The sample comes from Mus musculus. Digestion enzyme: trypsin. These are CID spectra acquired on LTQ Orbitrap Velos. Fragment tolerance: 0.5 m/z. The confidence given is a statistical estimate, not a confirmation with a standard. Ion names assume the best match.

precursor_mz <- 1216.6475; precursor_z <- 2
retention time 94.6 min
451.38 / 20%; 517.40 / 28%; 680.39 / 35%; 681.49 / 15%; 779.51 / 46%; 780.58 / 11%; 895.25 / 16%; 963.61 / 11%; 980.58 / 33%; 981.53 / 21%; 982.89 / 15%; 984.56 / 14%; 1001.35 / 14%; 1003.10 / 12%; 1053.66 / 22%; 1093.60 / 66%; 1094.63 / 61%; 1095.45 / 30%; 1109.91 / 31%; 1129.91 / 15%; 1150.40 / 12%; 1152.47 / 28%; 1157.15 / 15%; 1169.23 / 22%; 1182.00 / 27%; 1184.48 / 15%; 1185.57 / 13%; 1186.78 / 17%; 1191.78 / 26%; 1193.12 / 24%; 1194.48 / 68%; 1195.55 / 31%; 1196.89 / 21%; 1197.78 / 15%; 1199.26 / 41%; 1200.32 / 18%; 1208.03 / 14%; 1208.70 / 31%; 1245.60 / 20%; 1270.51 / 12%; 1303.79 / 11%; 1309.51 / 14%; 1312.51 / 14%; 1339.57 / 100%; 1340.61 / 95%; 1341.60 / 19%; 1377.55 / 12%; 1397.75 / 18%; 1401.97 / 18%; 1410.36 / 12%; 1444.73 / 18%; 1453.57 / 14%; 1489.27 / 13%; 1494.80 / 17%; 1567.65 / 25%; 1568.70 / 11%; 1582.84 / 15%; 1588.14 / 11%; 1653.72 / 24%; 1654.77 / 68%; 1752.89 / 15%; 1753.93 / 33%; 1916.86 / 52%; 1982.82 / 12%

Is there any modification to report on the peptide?
Yes, the peptide carries a TMT 6/10/11-plex tag on the N-terminus.

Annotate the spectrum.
[(451.38, "y3 +LYR"), (895.25, "y7"), (1339.57, "y11"), (1653.72, "y14 +SNL"), (517.40, "b3 +[TMT6plex]-STV"), (779.51, "b5 +YV"), (980.58, "b7 +SN"), (1093.60, "b8 +L"), (963.61, "b7-NH3"), (680.39, "y5 or b4"), (1752.89, "y15 or b14"), (780.58, "b5 M+1"), (981.53, "b7 M+1"), (1340.61, "y11 M+1")]

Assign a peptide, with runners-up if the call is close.
[TMT6plex]-STVYVSNLPFSLTNNDLYR, 99%